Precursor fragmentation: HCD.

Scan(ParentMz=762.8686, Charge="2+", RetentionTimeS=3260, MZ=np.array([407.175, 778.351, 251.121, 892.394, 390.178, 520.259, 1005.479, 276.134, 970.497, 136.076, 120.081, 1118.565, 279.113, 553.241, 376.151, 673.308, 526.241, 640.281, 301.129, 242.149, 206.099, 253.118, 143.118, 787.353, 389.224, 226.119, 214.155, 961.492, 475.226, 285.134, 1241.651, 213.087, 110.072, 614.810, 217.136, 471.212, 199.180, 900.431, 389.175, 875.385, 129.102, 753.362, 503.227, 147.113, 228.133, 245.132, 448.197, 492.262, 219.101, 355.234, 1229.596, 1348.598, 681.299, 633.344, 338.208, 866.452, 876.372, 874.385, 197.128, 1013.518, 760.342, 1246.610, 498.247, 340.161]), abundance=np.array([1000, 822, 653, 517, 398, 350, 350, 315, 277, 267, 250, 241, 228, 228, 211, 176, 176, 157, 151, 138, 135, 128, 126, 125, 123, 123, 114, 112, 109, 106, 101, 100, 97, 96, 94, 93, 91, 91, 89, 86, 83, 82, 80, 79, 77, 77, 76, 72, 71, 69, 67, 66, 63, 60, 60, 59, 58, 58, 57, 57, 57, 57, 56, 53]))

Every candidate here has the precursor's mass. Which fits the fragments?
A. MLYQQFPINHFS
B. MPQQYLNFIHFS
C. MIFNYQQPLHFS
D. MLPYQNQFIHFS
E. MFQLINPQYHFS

Option E. b and y ions matched in the spectrum: 3 for A, 2 for B, 3 for C, 3 for D and 13 for E.

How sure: firm
Peak identities: 407.18 (b3+), 778.35 (y6+), 251.12 (a2+), 892.39 (y7+), 390.18 (y3+), 520.26 (b4+), 1005.48 (y8+), 276.13 (internal-FQ), 136.08 (immonium Y), 120.08 (immonium F), 1118.57 (y9+), 279.11 (b2+), 553.24 (y4+), 673.31 (internal-PQYHF), 526.24 (internal-PQYH), 301.13 (internal-YH), 242.15 (internal-QL), 253.12 (y2+), 226.12 (internal-PQ), 214.16 (internal-QL-CO), 285.13 (internal-HF), 110.07 (immonium H), 614.81 (y10-H2O++), 503.23 (b4-NH3+), 228.13 (internal-IN), 448.20 (internal-YHF), 492.26 (a4+), 355.23 (internal-QLI), 1229.60 (y10-NH3+), 681.30 (y5+), 633.34 (b5+), 874.39 (y7-H2O+), 760.34 (y6-H2O+), 1246.61 (y10+), 340.16 (internal-NPQ)